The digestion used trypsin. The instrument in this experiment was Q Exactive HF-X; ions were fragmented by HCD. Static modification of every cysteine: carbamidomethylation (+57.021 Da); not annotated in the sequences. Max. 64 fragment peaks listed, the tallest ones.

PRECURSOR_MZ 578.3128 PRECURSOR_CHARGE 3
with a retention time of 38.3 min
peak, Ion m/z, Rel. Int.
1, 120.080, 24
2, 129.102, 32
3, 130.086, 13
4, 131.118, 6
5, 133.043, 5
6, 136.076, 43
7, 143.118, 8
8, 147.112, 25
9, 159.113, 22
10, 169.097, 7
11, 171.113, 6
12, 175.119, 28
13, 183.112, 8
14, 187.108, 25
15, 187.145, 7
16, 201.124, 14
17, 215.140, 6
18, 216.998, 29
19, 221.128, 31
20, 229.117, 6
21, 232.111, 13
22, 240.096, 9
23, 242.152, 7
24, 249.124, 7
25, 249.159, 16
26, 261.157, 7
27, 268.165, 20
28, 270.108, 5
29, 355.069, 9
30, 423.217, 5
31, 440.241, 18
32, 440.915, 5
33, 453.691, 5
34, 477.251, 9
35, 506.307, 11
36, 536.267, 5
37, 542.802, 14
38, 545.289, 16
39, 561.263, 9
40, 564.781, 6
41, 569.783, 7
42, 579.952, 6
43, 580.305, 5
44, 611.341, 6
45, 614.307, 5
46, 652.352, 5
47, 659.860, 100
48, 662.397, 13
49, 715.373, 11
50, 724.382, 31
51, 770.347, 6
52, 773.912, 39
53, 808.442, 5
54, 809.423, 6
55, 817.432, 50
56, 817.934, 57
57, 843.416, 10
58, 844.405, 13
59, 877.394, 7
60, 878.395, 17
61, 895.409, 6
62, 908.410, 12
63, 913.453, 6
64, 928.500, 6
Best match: VSVEPHRHEGVFIAR
Certainty: 0.99
Modifications: none
Chemical formula: C77H121N25O21
Calculated monoisotopic mass: 1731.9169 Da
Error: -0.2 ppm
Matched intensity: 53%
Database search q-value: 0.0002
Observed mass: 1731.917 Da
Order taken from the database: H8-E9, F12-A14
Fragment assignments: 175.119 y1; 506.307 y4; 662.397 y6; 928.500 y8; 542.802 y9²⁺; 611.341 y10²⁺; 659.860 y11²⁺; 724.382 y12²⁺; 773.912 y13²⁺; 817.432 y14²⁺; 545.289 y14³⁺; 187.108 b2; 536.267 b9²⁺; 564.781 b10²⁺; 614.307 b11²⁺; 715.373 y12-H2O²⁺; 169.097 b2-H2O; 268.165 b3-H2O; 159.113 a2; 201.124 internal-VE-CO; 229.117 internal-VE; 120.080 F immonium; 817.934 y14²⁺ M+1